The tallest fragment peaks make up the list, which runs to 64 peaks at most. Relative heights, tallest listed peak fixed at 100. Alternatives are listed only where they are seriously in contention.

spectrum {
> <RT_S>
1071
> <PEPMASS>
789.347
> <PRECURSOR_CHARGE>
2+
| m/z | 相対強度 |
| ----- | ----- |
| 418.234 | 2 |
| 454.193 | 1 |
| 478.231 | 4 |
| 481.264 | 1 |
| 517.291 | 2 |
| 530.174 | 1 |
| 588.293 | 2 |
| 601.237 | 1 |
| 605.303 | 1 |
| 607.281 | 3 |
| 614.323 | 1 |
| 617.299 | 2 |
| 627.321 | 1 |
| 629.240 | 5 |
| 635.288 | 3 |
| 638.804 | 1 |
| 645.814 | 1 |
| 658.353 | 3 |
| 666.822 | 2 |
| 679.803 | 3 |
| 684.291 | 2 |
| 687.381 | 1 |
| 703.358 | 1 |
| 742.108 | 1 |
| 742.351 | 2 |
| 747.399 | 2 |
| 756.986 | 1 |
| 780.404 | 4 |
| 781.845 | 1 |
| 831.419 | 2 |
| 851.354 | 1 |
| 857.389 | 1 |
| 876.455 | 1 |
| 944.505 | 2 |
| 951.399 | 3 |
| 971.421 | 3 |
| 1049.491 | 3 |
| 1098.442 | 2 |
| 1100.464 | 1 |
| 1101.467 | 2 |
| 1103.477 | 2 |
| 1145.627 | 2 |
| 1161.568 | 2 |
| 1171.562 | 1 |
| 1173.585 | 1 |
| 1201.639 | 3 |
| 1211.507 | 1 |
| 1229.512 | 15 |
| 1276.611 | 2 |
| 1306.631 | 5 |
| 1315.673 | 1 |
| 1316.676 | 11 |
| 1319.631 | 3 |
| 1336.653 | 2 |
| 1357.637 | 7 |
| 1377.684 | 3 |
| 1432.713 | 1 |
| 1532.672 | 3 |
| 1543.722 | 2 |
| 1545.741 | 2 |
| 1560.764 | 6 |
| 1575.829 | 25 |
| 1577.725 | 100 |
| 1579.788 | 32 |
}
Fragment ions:
y5	627.321
y6 +D	742.351
y7 +D	857.389
y8 +N	971.421
y9 +E	1100.464
y10 +E	1229.512
b3 +(+57.02)-YKE	478.231
b4 +E	607.281
b8	1098.442
y10-H2O	1211.507
y9 M+1	1101.467
Putative IDs:
1. (+57.02)-YKEENDDFASFR, probability 25%
2. YK(+57.02)EENDDFASFR, probability 15%
3. another sequence or form, probability 60%
Precursor neutral mass: 1576.679 Da

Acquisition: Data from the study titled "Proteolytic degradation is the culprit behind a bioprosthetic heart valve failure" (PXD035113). This sample is of Homo sapiens origin. Digestion protease: trypsin. What were the spectra measured on? maXis.